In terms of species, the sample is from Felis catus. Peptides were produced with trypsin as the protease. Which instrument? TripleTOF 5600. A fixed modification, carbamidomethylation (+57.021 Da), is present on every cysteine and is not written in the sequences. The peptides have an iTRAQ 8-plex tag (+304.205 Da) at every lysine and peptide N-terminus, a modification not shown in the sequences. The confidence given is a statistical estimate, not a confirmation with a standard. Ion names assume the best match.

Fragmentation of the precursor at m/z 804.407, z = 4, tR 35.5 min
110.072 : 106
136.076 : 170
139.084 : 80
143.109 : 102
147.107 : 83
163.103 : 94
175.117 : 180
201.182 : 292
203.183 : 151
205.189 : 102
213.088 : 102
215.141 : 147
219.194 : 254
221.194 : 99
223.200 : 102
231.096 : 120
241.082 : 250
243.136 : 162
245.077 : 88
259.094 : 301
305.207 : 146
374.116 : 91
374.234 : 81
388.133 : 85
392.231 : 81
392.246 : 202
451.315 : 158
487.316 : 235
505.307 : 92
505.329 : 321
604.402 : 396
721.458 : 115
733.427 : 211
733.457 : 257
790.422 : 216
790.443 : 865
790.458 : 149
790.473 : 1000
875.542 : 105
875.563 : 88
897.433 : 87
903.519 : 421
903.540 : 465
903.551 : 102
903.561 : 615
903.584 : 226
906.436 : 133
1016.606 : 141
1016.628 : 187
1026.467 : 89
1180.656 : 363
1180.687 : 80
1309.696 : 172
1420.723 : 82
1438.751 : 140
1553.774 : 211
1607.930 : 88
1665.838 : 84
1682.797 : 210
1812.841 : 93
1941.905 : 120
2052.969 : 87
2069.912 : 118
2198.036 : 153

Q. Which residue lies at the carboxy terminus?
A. Arginine, symbol R.

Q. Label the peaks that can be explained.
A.
| m/z | ion |
|---|---|
| 175.117 | y1+ |
| 374.116 | internal EED |
| 388.133 | internal EEE |
| 392.246 | b1+ |
| 487.316 | b2-H2O+ |
| 505.329 | b2+ |
| 604.402 | b3+ |
| 721.458 | y3+ |
| 733.427 | b4+ |
| 790.458 | b5+ |
| 875.542 | a6+ |
| 897.433 | y13-H2O++ |
| 903.540 | b6+ |
| 906.436 | y13++ |
| 1016.628 | b7+ |
| 1026.467 | y15-H2O++ |
| 1180.656 | y8+ |
| 1309.696 | y9+ |
| 1420.723 | y10-H2O+ |
| 1438.751 | y10+ |
| 1553.774 | y11+ |
| 1682.797 | y12+ |
| 2069.912 | y15+ |

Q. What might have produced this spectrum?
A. SIVEGIIEEEEEDEEGSESVNKR
Confidence in the match: 99%